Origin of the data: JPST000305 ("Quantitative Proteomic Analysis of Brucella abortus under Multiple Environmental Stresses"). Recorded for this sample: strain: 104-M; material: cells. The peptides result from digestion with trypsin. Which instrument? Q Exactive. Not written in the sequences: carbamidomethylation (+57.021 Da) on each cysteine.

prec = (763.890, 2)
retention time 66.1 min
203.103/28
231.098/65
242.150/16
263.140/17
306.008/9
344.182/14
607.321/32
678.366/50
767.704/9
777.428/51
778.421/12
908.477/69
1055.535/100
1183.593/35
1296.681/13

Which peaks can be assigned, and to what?
| m/z | ion |
|---|---|
| 607.321 | y5+ |
| 777.428 | y7+ |
| 1055.535 | y9+ |
| 1183.593 | y10+ |
| 1296.681 | y11+ |
| 231.098 | b2+ |
| 344.182 | b3+ |
| 203.103 | a2+ |
| 242.150 | int. LQ |

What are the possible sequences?
1. TELQFMVASTFPR (99%)

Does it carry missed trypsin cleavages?
No site was missed.

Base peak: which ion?
What appears at m/z 1055.535 is y9+, namely the last 9 residues (FMVASTFPR), charge 1+.

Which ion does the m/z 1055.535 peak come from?
m/z 1055.535 represents y9+, namely the last 9 residues (FMVASTFPR), charge 1+.

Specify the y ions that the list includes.
y5, y7, y9, y10 and y11.